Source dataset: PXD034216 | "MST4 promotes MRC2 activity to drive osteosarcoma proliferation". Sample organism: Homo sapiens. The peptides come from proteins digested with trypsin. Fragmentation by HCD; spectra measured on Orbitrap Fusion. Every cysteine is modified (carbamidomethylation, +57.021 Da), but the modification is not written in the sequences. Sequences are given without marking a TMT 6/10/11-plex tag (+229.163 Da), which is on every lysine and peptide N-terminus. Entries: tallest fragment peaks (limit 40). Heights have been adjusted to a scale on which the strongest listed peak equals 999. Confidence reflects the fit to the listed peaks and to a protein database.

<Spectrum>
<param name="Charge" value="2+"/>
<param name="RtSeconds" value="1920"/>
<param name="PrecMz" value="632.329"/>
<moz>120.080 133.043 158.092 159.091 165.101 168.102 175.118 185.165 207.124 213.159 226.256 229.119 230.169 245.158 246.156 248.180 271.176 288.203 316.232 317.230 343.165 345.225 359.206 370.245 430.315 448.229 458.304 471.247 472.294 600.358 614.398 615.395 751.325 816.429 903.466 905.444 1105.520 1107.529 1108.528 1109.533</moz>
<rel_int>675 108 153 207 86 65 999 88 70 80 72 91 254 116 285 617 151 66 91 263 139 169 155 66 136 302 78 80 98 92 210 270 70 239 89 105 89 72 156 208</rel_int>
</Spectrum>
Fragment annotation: 158.092 = y1-NH3 | 159.091 = imm(W) | 175.118 = y1 | 230.169 = intact tag | 359.206 = b1 | 448.229 = y3 | 472.294 = b2 | 600.358 = b3 | 816.429 = b5 | 903.466 = b6 | 905.444 = y7
Best candidate: EIQTDSWR [confident, 99%]
Formula: C52[13C]4H87N14[15N]O18
Calculated mass: 1262.6458 Da
Share of listed intensity explained: 37%
Backbone bonds with an ion: 6 of 7
Source protein: Nesprin-2 (SYNE2, Q8WXH0)
Residues: 6372-6379
Neutral mass: 1262.643 Da